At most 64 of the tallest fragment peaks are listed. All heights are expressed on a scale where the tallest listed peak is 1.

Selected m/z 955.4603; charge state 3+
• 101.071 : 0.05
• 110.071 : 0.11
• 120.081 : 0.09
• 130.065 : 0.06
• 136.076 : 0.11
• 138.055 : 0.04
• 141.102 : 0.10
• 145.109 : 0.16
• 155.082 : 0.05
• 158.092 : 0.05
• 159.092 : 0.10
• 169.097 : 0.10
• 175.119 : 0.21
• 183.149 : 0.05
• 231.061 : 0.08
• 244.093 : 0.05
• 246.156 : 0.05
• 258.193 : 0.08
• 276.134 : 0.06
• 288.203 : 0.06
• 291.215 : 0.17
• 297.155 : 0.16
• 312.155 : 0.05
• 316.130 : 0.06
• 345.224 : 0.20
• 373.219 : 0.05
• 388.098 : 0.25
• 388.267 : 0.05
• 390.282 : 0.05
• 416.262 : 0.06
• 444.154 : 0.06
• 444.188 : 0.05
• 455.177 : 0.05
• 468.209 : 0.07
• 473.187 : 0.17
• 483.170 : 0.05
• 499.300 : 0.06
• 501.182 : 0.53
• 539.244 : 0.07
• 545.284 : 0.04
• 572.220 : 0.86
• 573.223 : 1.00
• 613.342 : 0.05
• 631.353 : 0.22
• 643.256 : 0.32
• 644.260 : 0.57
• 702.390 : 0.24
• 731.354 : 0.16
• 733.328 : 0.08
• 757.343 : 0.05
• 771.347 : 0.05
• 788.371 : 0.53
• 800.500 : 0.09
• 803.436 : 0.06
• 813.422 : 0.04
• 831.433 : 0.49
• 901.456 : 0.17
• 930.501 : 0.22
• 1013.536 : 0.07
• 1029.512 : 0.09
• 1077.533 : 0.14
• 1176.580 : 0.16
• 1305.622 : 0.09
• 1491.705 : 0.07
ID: (itraq4)-ITGTNAEVM(ox)PAQWEFQIGPC(cam)EGIR 0.99
Formula: C122[13C]3H194N33[15N]O39S2
Matched intensity: 45%
Bond coverage: 17 of 23
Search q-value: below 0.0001
Protein match: Glutamine synthetase (Glul, P15105)
Protein positions: 190-213
Taxon: Mus musculus
Measured neutral mass: 2863.359 Da
Order not shown by the fragments: T2-G3, T4-N5, P10-Q12, P19-E21
Explained peaks:
• 101.071 : 0.05 <immonium Q>
• 110.071 : 0.11 <unassigned>
• 120.081 : 0.09 <immonium F>
• 130.065 : 0.06 <unassigned>
• 136.076 : 0.11 <unassigned>
• 138.055 : 0.04 <unassigned>
• 141.102 : 0.10 <unassigned>
• 145.109 : 0.16 <cleaved tag>
• 155.082 : 0.05 <unassigned>
• 158.092 : 0.05 <y1-17>
• 159.092 : 0.10 <immonium W>
• 169.097 : 0.10 <unassigned>
• 175.119 : 0.21 <y1>
• 183.149 : 0.05 <unassigned>
• 231.061 : 0.08 <unassigned>
• 244.093 : 0.05 <unassigned>
• 246.156 : 0.05 <unassigned>
• 258.193 : 0.08 <b1>
• 276.134 : 0.06 <unassigned>
• 288.203 : 0.06 <y2>
• 291.215 : 0.17 <unassigned>
• 297.155 : 0.16 <PAQ internal>
• 312.155 : 0.05 <unassigned>
• 316.130 : 0.06 <M(ox)PA internal>
• 345.224 : 0.20 <y3>
• 373.219 : 0.05 <unassigned>
• 388.098 : 0.25 <unassigned>
• 388.267 : 0.05 <a3>
• 390.282 : 0.05 <unassigned>
• 416.262 : 0.06 <b3>
• 444.154 : 0.06 <GPC(cam)E internal>
• 444.188 : 0.05 <QWE internal>
• 455.177 : 0.05 <unassigned>
• 468.209 : 0.07 <unassigned>
• 473.187 : 0.17 <unassigned>
• 483.170 : 0.05 <unassigned>
• 499.300 : 0.06 <b4-18>
• 501.182 : 0.53 <unassigned>
• 539.244 : 0.07 <unassigned>
• 545.284 : 0.04 <unassigned>
• 572.220 : 0.86 <unassigned>
• 573.223 : 1.00 <unassigned>
• 613.342 : 0.05 <b5-18>
• 631.353 : 0.22 <b5>
• 643.256 : 0.32 <unassigned>
• 644.260 : 0.57 <unassigned>
• 702.390 : 0.24 <b6>
• 731.354 : 0.16 <y6>
• 733.328 : 0.08 <unassigned>
• 757.343 : 0.05 <unassigned>
• 771.347 : 0.05 <y7-17>
• 788.371 : 0.53 <y7>
• 800.500 : 0.09 <unassigned>
• 803.436 : 0.06 <a7>
• 813.422 : 0.04 <b7-18>
• 831.433 : 0.49 <b7>
• 901.456 : 0.17 <y8>
• 930.501 : 0.22 <b8>
• 1013.536 : 0.07 <b9-64>
• 1029.512 : 0.09 <y9>
• 1077.533 : 0.14 <b9>
• 1176.580 : 0.16 <y10>
• 1305.622 : 0.09 <y11>
• 1491.705 : 0.07 <y12>

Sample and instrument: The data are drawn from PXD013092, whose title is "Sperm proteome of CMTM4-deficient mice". The specimen is from Mus musculus. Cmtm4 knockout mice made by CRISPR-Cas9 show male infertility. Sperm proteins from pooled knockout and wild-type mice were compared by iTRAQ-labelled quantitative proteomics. Experimental condition: material: sperm; itraq mix: Cmtm4 knockout and wild type. Cleavage enzyme: trypsin. Mass spectrometer: Q Exactive.